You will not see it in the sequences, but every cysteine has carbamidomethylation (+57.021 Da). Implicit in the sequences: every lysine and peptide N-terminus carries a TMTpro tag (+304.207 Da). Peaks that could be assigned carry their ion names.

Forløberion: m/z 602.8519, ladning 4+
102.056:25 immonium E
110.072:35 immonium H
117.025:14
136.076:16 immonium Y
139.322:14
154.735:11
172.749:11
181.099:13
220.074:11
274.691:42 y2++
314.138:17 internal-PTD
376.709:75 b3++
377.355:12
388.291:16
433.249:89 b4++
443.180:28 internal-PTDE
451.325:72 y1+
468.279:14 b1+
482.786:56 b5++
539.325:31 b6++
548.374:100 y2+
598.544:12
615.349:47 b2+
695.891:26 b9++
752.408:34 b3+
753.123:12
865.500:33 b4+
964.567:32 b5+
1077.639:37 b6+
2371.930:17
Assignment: YFHLVLPTDELVEPK
Probability correct: 99%
Formula: C102[13C]14H180N20[15N]4O30
Taxon: Mus musculus
Precursor neutral mass: 2407.378 Da

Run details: Sample: Mus musculus. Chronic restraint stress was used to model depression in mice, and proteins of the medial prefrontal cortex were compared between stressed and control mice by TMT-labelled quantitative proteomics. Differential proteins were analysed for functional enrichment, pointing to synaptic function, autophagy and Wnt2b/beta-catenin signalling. Sample conditions: material: medial prefrontal cortex. Proteins were proteolysed with trypsin. The mass spectrometer was Orbitrap Fusion Lumos.